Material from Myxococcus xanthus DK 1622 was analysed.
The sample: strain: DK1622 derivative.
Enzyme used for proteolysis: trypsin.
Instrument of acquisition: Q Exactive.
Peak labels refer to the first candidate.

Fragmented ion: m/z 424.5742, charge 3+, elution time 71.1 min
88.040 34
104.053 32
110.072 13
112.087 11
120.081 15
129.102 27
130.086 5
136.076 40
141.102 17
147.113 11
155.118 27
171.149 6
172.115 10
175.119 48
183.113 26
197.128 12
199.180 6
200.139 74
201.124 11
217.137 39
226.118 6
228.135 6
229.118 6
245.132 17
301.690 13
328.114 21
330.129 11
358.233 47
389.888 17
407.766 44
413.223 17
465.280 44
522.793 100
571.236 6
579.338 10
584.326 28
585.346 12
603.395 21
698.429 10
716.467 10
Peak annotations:
175.119 y1
301.690 y5++
358.233 y6++
407.766 y7++
465.280 y8++
522.793 y9++
579.338 y10++
228.135 b2
585.346 y5-NH3
698.429 y6-NH3
200.139 a2
183.113 int SL-H2O
201.124 int SL
229.118 int LD
330.129 int DDV
88.040 imm. D
112.087 imm. R-NH3
Call: NLDDVLASLRR (confidence 0.99)
Precursor mass error: +1.1 ppm
Matched intensity: 56%
Cleavages seen: 7 of 10
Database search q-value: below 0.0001
Protein: Co-chaperone DjlA N-terminal domain-containing protein (MXAN_5979, Q1CZQ9)
Residues: 73-83
Protein's organism: Myxococcus xanthus
Neutral mass: 1270.701 Da
Residues whose order the peaks leave open: A7-R10